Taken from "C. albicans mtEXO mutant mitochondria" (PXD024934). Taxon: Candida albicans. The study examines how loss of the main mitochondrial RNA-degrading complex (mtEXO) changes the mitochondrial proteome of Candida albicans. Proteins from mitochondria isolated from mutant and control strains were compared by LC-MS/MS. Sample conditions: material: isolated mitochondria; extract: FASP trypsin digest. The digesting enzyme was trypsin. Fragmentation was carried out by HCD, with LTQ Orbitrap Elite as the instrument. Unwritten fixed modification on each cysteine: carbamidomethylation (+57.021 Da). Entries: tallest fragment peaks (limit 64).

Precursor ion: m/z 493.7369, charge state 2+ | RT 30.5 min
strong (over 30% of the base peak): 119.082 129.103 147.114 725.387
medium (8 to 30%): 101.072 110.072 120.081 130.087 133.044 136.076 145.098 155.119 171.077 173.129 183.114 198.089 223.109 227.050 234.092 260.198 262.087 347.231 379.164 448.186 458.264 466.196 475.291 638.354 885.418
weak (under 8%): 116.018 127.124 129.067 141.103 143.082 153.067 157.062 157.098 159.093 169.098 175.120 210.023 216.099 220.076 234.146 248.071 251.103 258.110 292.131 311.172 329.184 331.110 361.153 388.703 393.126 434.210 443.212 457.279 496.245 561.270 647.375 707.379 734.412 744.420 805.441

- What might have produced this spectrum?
  TCSYQSLK
Confidence in the match: very strong, 99%
Lower-ranked matches: nothing close

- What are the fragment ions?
  Imm-Q 101.072 | y1-H2O 129.103 | y1-NH3 130.087 | Imm-C(cam) 133.044 | Imm-Y 136.076 | y1 147.114 | a2 234.092 | y2 260.198 | b2 262.087 | int. QSL-H2O 311.172 | int. QSL 329.184 | b3-H2O 331.110 | y3 347.231 | int. SYQ-H2O 361.153 | int. SYQ 379.164 | y7-H2O²⁺ 434.210 | y7²⁺ 443.212 | y4-H2O 457.279 | y4-NH3 458.264 | int. SYQS 466.196 | y4 475.291 | y5 638.354 | y6-H2O 707.379 | y6 725.387 | y7 885.418